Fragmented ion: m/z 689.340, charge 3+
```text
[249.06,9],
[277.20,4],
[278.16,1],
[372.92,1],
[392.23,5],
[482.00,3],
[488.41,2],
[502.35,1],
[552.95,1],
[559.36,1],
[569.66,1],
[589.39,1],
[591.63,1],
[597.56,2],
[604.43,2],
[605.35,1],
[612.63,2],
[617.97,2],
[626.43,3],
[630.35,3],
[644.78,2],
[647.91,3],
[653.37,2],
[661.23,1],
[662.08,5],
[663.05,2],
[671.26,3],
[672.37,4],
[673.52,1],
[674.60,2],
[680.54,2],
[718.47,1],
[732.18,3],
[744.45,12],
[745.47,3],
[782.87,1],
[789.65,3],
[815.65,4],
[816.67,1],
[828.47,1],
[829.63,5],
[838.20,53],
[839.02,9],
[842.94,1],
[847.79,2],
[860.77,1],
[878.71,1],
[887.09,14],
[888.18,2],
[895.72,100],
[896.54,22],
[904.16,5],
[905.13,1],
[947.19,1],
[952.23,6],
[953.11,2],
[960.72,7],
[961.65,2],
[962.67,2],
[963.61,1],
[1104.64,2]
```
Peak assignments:
* 249.06 = a2
* 277.20 = b2
* 392.23 = b3
* 482.00 = y8²⁺
* 626.43 = b10²⁺
* 630.35 = y5
* 662.08 = b11²⁺
* 732.18 = y12²⁺
* 744.45 = y6
* 745.47 = y6 iso1
* 789.65 = y13²⁺
* 838.20 = y14²⁺
* 895.72 = y15²⁺
* 904.16 = b15²⁺
* 960.72 = b16²⁺
* 1104.64 = b9
Proposed peptides:
- YIDPDNKEEFANQELLK - 99%
PTMs: none | Molecular formula: C92H140N22O32 | Calculated mass: 2065.0004 Da | Matched intensity: 64% | Cleavages seen: 10 of 16 | Taxon: Butyrivibrio fibrisolvens | Neutral mass: 2064.998 Da

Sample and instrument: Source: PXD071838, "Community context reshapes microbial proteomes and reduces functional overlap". Protein digestion was performed with trypsin. Fragmentation: CID. Expect fragment mass errors of up to 0.5 m/z.